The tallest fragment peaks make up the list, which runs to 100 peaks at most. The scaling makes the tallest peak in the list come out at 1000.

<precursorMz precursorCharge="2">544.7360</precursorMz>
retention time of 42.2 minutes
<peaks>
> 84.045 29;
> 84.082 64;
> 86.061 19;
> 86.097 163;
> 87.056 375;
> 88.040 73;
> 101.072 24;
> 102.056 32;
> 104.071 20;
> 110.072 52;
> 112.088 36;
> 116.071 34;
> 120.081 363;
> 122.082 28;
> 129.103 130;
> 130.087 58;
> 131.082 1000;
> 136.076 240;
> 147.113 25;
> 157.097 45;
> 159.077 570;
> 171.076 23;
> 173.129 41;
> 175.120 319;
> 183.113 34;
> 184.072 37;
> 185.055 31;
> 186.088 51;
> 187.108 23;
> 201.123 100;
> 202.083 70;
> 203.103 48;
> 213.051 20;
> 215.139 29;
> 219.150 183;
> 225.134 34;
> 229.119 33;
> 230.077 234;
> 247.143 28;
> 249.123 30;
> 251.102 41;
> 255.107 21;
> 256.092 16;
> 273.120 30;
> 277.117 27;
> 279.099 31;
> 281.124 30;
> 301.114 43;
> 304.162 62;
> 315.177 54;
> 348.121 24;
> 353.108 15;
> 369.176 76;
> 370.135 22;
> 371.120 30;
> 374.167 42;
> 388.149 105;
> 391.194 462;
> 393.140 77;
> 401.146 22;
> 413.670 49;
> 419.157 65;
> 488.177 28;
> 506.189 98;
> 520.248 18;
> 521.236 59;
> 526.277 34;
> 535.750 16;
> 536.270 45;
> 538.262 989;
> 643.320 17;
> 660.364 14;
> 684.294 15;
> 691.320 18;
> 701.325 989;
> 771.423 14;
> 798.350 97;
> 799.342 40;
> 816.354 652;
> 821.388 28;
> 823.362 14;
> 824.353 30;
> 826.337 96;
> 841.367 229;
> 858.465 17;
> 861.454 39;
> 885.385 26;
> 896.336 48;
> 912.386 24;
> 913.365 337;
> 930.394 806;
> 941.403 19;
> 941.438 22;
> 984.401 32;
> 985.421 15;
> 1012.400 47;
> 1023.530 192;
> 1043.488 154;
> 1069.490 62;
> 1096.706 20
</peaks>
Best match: SANDYFSER [99%]
PTMs: none; Chemical formula: C46H65N13O18; Bonds covered: 7 of 8; Order taken from the database: S1-A2
Peak identities:
- 84.045: immonium E-H2O
- 87.056: immonium N
- 88.040: immonium D
- 102.056: immonium E
- 112.088: immonium R-NH3
- 120.081: immonium F
- 131.082: a2
- 136.076: immonium Y
- 159.077: b2
- 175.120: y1
- 186.088: internal-AN
- 202.083: internal-ND-CO
- 230.077: internal-ND
- 251.102: internal-DY-CO
- 255.107: b3-H2O
- 256.092: b3-NH3
- 273.120: b3
- 279.099: internal-DY
- 301.114: internal-AND
- 304.162: y2
- 370.135: b4-H2O
- 371.120: b4-NH3
- 374.167: y3-NH3
- 388.149: b4
- 391.194: y3
- 393.140: internal-NDY
- 520.248: y4-H2O
- 521.236: y4-NH3
- 538.262: y4
- 684.294: y5-NH3
- 701.325: y5
- 798.350: y6-H2O
- 816.354: y6
- 896.336: b8-H2O
- 912.386: y7-H2O
- 913.365: y7-NH3
- 930.394: y7
- 984.401: y8-NH3

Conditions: Derived from Homo sapiens. Recorded for this sample: extract: MHC class I immunoprecipitated peptides. No enzymatic digestion preceded the measurement of these peptides. The instrument was orbitrap.